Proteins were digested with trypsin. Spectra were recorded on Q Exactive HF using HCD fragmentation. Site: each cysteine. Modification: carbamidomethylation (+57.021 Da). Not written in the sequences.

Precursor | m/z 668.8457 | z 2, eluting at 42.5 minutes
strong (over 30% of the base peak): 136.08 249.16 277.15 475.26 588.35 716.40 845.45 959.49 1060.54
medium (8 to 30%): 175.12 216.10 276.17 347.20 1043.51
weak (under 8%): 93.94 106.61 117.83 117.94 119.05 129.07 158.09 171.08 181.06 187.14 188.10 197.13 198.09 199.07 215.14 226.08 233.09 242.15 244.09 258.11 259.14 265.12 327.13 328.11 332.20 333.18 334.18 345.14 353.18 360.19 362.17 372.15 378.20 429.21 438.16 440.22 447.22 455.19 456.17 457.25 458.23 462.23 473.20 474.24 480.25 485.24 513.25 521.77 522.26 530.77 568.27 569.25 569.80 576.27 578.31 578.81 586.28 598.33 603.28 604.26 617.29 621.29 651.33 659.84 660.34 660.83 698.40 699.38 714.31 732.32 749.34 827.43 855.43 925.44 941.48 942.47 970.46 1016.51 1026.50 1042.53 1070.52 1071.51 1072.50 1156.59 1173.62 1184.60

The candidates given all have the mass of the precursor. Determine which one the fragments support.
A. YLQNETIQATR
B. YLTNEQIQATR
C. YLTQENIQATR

B fits best.

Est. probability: 0.99
Matched peaks: 175.12 = y1 +R; 276.17 = y2 +T; 347.20 = y3 +A; 475.26 = y4 +Q; 588.35 = y5 +I; 716.40 = y6 +Q; 845.45 = y7 +E; 959.49 = y8 +N; 480.25 = y8++; 1060.54 = y9 +T; 530.77 = y9++; 1173.62 = y10 +L; 277.15 = b2 +YL; 378.20 = b3 +T; 621.29 = b5 +NE; 749.34 = b6 +Q; 158.09 = y1-NH3; 457.25 = y4-H2O; 458.23 = y4-NH3; 698.40 = y6-H2O; 699.38 = y6-NH3; 827.43 = y7-H2O; 941.48 = y8-H2O; 942.47 = y8-NH3; 1042.53 = y9-H2O; 521.77 = y9-H2O++; 522.26 = y9-NH3++; 1156.59 = y10-NH3; 578.31 = y10-H2O++; 578.81 = y10-NH3++; 360.19 = b3-H2O; 603.28 = b5-H2O; 604.26 = b5-NH3; 732.32 = b6-NH3; 1043.51 = b9-H2O; 249.16 = a2; 659.84 = prec-H2O++; 187.14 = internal-LT-CO; 188.10 = internal-TN-CO; 197.13 = internal-LT-H2O; 198.09 = internal-TN-H2O; 215.14 = internal-LT; 216.10 = internal-TN; 226.08 = internal-NE-H2O; 242.15 = internal-QI; 244.09 = internal-NE; 258.11 = internal-EQ; 327.13 = internal-TNE-H2O; 345.14 = internal-TNE; 372.15 = internal-NEQ; 473.20 = internal-TNEQ; 136.08 = immonium Y; 660.34 = prec-H2O++ 13C